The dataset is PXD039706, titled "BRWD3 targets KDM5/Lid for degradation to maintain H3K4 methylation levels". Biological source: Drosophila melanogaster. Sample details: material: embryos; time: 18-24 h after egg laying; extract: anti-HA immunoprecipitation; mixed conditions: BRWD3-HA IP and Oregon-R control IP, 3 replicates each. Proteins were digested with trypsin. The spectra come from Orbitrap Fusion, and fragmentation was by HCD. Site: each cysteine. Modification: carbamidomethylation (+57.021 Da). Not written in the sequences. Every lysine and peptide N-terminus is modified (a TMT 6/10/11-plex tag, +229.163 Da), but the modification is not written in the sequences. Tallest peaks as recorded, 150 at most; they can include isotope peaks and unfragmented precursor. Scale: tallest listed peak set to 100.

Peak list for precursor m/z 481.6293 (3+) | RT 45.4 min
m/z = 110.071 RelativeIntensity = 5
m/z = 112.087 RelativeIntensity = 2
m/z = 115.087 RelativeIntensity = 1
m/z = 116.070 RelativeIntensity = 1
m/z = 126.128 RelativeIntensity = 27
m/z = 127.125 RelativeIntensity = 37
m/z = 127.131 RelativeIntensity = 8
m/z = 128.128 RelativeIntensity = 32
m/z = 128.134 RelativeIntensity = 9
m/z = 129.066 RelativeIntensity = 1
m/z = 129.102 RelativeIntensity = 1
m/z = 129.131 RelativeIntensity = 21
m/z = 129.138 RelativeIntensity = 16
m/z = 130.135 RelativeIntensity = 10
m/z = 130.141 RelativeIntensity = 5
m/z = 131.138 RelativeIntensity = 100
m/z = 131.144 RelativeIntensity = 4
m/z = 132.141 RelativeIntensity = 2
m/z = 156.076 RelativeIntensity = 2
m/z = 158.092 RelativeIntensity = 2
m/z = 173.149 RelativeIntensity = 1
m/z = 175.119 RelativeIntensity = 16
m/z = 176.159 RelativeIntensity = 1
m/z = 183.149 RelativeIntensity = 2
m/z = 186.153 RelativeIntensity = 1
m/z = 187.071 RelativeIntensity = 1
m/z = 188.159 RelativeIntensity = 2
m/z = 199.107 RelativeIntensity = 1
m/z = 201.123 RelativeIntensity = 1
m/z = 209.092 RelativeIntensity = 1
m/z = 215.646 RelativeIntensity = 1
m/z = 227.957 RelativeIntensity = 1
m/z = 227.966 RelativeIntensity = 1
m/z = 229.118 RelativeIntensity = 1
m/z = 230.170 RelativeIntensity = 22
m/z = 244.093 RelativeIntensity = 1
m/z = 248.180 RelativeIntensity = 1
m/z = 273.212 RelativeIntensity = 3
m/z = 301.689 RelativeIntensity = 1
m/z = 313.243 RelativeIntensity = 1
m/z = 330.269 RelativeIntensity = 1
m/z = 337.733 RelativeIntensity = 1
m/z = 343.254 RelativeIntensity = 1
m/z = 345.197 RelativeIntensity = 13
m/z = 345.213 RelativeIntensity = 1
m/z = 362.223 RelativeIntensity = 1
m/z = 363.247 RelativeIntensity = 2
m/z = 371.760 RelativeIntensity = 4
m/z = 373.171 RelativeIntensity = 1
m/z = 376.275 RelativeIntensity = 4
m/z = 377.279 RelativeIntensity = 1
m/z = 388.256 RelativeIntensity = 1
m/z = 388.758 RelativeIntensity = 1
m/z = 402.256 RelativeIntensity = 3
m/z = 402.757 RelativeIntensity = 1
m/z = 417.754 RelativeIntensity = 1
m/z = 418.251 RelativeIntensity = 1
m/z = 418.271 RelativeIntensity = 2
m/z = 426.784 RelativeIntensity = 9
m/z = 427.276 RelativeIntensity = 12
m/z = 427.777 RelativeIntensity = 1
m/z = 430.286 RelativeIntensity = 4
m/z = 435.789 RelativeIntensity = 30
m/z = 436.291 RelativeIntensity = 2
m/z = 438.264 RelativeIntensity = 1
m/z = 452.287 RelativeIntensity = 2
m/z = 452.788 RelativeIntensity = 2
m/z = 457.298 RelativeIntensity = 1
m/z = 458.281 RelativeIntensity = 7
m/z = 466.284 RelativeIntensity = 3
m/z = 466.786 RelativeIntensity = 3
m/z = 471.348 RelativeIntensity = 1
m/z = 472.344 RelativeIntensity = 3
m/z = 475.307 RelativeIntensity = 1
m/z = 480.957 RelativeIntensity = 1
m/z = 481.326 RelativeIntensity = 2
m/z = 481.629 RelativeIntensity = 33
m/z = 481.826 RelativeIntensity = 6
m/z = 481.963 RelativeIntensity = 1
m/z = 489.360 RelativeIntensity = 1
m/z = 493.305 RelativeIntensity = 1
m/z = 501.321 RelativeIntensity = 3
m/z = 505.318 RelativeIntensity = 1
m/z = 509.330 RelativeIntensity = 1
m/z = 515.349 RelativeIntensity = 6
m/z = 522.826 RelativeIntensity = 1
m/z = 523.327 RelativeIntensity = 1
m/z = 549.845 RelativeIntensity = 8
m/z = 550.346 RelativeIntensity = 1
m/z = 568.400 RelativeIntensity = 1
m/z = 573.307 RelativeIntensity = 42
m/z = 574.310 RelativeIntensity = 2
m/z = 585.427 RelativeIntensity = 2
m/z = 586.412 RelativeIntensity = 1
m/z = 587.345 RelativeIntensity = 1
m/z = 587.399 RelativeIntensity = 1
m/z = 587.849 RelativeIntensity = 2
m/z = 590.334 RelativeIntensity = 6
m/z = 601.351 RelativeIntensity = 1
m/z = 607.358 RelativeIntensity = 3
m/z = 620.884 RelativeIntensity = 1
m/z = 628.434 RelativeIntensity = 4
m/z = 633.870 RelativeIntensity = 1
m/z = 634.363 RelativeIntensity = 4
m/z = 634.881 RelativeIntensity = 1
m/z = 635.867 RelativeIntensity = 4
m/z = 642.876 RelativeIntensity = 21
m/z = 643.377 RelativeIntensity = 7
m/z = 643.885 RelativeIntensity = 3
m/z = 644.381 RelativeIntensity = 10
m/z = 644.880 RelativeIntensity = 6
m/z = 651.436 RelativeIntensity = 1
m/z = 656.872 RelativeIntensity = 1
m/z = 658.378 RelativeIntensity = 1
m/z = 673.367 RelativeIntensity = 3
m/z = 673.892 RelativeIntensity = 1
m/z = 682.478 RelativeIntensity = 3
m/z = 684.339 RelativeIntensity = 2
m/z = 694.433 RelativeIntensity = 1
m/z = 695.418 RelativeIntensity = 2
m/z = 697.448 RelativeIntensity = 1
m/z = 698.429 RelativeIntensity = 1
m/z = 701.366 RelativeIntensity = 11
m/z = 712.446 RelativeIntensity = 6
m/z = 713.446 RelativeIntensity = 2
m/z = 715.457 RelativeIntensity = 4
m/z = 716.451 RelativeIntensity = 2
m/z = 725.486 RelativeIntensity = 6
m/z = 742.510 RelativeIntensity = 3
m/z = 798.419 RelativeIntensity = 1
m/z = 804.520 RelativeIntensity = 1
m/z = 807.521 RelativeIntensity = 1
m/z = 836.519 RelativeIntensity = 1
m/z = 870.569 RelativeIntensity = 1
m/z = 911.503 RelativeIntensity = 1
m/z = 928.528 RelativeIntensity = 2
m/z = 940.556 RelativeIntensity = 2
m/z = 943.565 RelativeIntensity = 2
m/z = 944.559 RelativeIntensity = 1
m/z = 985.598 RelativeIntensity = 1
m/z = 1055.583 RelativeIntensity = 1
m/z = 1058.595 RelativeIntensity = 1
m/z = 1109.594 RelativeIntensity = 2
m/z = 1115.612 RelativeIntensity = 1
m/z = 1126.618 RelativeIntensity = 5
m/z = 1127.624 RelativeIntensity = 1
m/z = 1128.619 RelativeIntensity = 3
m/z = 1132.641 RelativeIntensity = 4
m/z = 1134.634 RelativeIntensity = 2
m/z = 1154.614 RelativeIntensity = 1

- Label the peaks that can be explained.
    175.119 y(1) +R
  742.510 y(4) +PLK
  371.760 y(4)^2
  870.569 y(5) +Q
  435.789 y(5)^2
  985.598 y(6) +D
  493.305 y(6)^2
  549.845 y(7)^2 +I
  345.197 b(1) +D
  458.281 b(2) +I
  573.307 b(3) +D
  701.366 b(4) +Q
  798.419 b(5) +P
  911.503 b(6) +L
  634.881 b(7)^2 +K
  158.092 y(1)-NH3
  515.349 y(2)-NH3
  628.434 y(3)-NH3
  725.486 y(4)-NH3
  363.247 y(4)-NH3^2
  427.276 y(5)-NH3^2
  684.339 b(4)-NH3
  430.286 a(2)
  673.367 a(4)
  481.629 p^3
  201.123 int ID-CO
  229.118 int ID
  244.093 int DQ
  471.348 int LK
  568.400 int PLK
  112.087 imm R-NH3
  230.170 whole tag
  126.128 reporter ion
  127.125 reporter ion
  127.131 reporter ion
  128.128 reporter ion
  128.134 reporter ion
  129.131 reporter ion
  129.138 reporter ion
  130.135 reporter ion
  130.141 reporter ion
  131.138 reporter ion
  131.144 reporter ion
  132.141 reporter ion iso1
  427.777 y(5)-NH3^2 iso1
  436.291 y(5)^2 iso1
  481.963 p^3 iso1
  550.346 y(7)^2 iso1
  574.310 b(3) iso1

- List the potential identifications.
  DIDQPLKR
ID confidence: 0.99

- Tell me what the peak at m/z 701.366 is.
  Assignment for m/z 701.366: b(4), i.e. the first 4 residues (DIDQ), charge 1+.

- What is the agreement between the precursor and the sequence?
  The m/z should be 481.6292 in theory, so the error is +0.1 ppm.

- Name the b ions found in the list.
  b1, b2, b3, b4, b5, b6 and b7.